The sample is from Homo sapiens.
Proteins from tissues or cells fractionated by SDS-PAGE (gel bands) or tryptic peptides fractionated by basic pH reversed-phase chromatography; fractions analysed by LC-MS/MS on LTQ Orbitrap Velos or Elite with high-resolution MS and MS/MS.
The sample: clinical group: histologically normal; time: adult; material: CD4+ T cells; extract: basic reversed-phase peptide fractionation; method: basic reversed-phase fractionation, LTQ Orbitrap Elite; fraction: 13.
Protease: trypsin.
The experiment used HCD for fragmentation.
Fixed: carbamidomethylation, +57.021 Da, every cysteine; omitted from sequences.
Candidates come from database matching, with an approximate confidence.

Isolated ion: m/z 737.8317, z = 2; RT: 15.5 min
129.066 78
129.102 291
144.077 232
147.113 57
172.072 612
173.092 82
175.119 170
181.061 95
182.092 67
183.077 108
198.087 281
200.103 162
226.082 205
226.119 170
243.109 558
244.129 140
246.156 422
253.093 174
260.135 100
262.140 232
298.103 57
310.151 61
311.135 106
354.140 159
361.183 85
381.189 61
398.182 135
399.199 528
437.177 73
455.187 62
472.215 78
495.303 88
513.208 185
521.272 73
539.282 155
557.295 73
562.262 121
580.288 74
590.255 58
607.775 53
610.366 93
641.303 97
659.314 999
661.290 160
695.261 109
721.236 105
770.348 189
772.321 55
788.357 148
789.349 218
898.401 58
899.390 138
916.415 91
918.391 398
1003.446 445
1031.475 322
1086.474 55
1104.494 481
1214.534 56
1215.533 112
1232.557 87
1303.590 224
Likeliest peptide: [Carbamyl]-QAQTSQEPYHDK - 99%
Modifications: carbamylation on the N-terminus
Backbone bonds with an ion: 11 of 11
Species: Homo sapiens
Measured neutral mass: 1473.649 Da
Fragment ions: y1-H2O at 129.102, a1 at 144.077, y1 at 147.113, b1 at 172.072, internal AQ at 200.103, b2-NH3 at 226.082, b2 at 243.109, y2-H2O at 244.129, internal HD at 253.093, y2 at 262.140, b3-NH3 at 354.140, y3-H2O at 381.189, internal PYH at 398.182, y3 at 399.199, b4-NH3 at 455.187, b4 at 472.215, internal PYHD at 513.208, y4 at 562.262, y10-H2O²⁺ at 607.775, y5-H2O at 641.303, y5 at 659.314, y6-H2O at 770.348, y6 at 788.357, y7-H2O at 898.401, y7-NH3 at 899.390, y7 at 916.415, y8 at 1003.446, y9 at 1104.494, y10-H2O at 1214.534, y10-NH3 at 1215.533, y10 at 1232.557, y11 at 1303.590